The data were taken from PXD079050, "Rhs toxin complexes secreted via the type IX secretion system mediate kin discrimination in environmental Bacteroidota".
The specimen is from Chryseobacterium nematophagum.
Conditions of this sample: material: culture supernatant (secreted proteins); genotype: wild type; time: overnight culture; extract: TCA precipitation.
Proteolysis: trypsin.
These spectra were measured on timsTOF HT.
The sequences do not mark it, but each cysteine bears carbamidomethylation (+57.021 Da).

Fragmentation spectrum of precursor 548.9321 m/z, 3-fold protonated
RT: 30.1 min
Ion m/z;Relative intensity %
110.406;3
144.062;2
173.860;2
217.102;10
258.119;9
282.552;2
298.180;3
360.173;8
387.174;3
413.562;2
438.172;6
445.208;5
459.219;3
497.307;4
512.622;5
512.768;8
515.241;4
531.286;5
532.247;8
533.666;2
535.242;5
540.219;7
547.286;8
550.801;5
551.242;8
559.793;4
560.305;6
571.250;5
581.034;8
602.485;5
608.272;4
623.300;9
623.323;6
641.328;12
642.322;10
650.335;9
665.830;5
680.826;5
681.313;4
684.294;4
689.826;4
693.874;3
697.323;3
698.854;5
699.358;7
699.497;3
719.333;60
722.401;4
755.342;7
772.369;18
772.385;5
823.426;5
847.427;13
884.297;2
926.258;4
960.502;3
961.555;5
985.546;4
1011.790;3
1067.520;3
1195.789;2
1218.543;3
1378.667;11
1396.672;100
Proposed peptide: TFDYGTIKPSSDGTR - very high
Molecular formula: C71H109N19O26 | Precursor error: -2.8 ppm | Bonds covered: 9 of 14 | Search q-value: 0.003 | Neutral mass: 1643.774 Da | Cleavage: one end was not made by the enzyme | Order taken from the database: P9-S10, S11-R15
Peak identities: y13+ = 1396.67, y7+ = 719.33, y14++ = 772.37, y8+ = 847.43, y12++ = 641.33, y13-H2O+ = 1378.67, y7++ = 360.17, y5+ = 535.24, y10++ = 531.29, y11++ = 559.79, y13-H2O++ = 689.83, y9+ = 960.50